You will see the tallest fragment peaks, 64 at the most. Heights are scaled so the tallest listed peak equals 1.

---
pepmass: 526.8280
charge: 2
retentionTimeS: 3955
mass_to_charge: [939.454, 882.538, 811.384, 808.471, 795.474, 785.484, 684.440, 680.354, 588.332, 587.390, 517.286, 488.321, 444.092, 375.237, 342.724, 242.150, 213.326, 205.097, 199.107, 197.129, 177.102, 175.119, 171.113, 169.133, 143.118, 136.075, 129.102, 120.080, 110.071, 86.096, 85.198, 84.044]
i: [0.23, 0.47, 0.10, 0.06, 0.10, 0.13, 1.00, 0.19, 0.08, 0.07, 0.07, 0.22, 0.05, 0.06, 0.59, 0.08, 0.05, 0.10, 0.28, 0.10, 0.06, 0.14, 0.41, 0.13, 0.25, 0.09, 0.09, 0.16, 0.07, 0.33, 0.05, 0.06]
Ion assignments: {"175.119": "y1 +R", "375.237": "y3 +SL", "488.321": "y4 +L", "587.390": "y5 +V", "684.440": "y6 +P", "342.724": "y6^2", "785.484": "y7 +T", "882.538": "y8 +P", "171.113": "b2 +AV", "143.118": "a2", "169.133": "internal-VP-CO", "197.129": "internal-VP", "199.107": "internal-PT", "86.096": "imm(L/I)"}
Potential peptides:
1) AVPTPVLSLR (confident, 99%)
Mods: none | Molecular formula: C48H85N13O13 | Calculated monoisotopic mass: 1051.6390 Da | Matched intensity: 71% | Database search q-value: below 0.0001 | Protein: CPSF A subunit region protein (TGME49_224280, S8GES7) | Organism: Toxoplasma gondii | Neutral mass: 1051.641 Da

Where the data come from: Sample: Toxoplasma gondii ME49. Experimental condition: strain: ME49; extract: in-gel tryptic digest. Peptides were produced with trypsin as the protease. Measurements were performed with Orbitrap Eclipse as the instrument.